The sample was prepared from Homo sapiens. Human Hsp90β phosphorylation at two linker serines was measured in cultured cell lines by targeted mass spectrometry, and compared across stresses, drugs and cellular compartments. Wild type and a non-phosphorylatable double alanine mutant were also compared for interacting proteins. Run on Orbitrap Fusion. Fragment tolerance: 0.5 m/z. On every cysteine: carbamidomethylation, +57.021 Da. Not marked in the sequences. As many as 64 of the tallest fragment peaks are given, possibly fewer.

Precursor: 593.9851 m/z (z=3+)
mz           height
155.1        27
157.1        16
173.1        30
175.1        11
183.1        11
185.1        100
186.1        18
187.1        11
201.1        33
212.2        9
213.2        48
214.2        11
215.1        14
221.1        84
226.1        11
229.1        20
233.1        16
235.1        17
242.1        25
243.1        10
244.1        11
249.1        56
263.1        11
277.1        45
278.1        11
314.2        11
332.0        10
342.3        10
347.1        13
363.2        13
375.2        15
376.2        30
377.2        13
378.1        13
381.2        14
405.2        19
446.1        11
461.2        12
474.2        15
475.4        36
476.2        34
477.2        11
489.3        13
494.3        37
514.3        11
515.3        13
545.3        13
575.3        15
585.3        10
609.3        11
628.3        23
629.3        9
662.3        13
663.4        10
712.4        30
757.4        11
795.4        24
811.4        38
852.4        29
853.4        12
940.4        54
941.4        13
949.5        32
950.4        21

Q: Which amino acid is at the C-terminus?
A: Lysine, written K.

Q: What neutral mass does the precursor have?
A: M = (m/z − 1.00728) × 3 = 1778.933 Da.

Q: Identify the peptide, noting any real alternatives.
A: LVYLVENPGGYVAYSK[Label:13C(6)15N(2)]
Probability correct: 0.99

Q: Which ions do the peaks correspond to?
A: 155.1 = y1, 185.1 = a2, 213.2 = b2, 242.1 = y2, 376.2 = b3, 405.2 = y3, 475.4 = y9++, 476.2 = y4, 477.2 = y4 isotope, 489.3 = b4, 575.3 = y5, 795.4 = y7, 852.4 = y8, 853.4 = y8 isotope, 949.5 = y9, 950.4 = y9 isotope

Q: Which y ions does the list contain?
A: y1, y2, y3, y4, y5, y7, y8 and y9.

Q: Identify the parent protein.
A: Transferrin receptor protein 1 (TFRC, P02786), residues 209 to 224.

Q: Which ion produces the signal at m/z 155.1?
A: What appears at m/z 155.1 is y1, namely the last residue (K), charge 1+.

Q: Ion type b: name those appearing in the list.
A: b2, b3 and b4.